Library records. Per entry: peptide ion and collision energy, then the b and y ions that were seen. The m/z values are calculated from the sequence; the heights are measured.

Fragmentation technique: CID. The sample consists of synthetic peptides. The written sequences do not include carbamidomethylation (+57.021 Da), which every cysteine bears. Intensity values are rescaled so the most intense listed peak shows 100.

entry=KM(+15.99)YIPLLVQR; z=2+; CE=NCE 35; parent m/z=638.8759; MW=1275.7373
mz	height	label
276.138	3	b2
303.178	2	y2
325.173	1	b5++
363.237	1	y6++
381.715	1	b6++
402.246	3	y3
419.779	1	y7++
438.257	1	b7++
439.201	1	b3
501.311	1	y8++
515.330	3	y4
552.285	16	b4
574.828	3	y9++
628.414	1	y5
649.338	1	b5
725.467	100	y6
762.422	1	b6
838.551	13	y7
875.506	2	b7
974.574	2	b8
1001.614	31	y8
1102.633	2	b9
1148.650	25	y9
$$$$

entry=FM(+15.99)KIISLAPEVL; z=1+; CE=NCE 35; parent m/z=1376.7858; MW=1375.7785
mz	height	label
423.206	1	b3
457.266	2	y4
528.303	1	y5
536.290	2	b4
641.387	1	y6
649.374	10	b5
728.419	1	y7
736.406	5	b6
841.503	2	y8
849.490	19	b7
920.527	100	b8
954.587	1	y9
1017.580	2	b9
1082.682	11	y10
1146.623	11	b10
1229.717	1	y11
1245.691	70	b11
$$$$

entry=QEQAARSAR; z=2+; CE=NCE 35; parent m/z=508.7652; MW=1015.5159
mz	height	label
175.119	5	y1
245.148	1	y4++
246.156	68	y2
258.108	5	b2
280.667	1	y5++
316.185	1	y6++
333.188	2	y3
380.215	12	y7++
386.167	4	b3
386.191	4	b7++
421.709	4	b8++
457.204	3	b4
489.289	4	y4
528.241	2	b5
560.326	2	y5
631.363	3	y6
684.342	1	b6
759.422	2	y7
771.374	100	b7
842.411	6	b8
888.465	9	y8
$$$$

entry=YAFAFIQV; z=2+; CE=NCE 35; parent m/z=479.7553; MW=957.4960
mz	height	label
235.108	6	b2
246.145	27	y2
359.229	76	y3
382.176	8	b3
453.213	27	b4
506.297	15	y4
577.334	7	y5
600.282	66	b5
713.366	100	b6
724.403	9	y6
841.424	79	b7
$$$$

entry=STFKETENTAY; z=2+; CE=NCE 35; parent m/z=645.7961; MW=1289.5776
mz	height	label
182.081	2	y1
189.087	1	b2
253.118	11	y2
336.155	2	b3
354.166	4	y3
464.250	9	b4
468.209	7	y4
469.217	4	b8++
519.741	45	b9++
551.756	7	y9++
555.259	100	b10++
593.293	6	b5
597.251	6	y5
602.280	1	y10++
694.341	12	b6
698.299	4	y6
823.383	15	b7
827.342	3	y7
937.426	11	b8
955.437	3	y8
1038.474	20	b9
1102.505	3	y9
1109.511	47	b10
$$$$

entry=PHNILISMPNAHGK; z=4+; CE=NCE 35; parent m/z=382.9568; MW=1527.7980
mz	height	label
114.403	1	y3+++
138.082	1	y4+++
147.113	1	y1
171.100	1	y3++
175.085	1	b3++
176.096	1	y5+++
204.134	1	y2
206.619	1	y4++
231.627	6	b4++
235.119	2	b2
252.127	1	y7+++
281.138	4	y8+++
288.169	31	b5++
312.167	22	y6++
318.832	20	y9+++
341.193	1	y3
344.711	21	b6++
349.162	2	b3
356.527	12	y10+++
377.687	2	y7++
388.227	1	b7++
394.222	1	y11+++
412.230	2	y4
421.203	78	y8++
432.236	2	y12+++
442.564	1	b12+++
453.747	2	b8++
462.246	51	b4
477.745	100	y9++
477.922	100	y13+++
502.273	1	b9++
526.273	2	y5
534.287	11	y10++
559.295	1	b10++
575.330	25	b5
623.326	14	y6
647.850	1	y12++
663.343	1	b12++
688.414	1	b6
754.366	1	y7
775.446	2	b7
841.398	1	y8
$$$$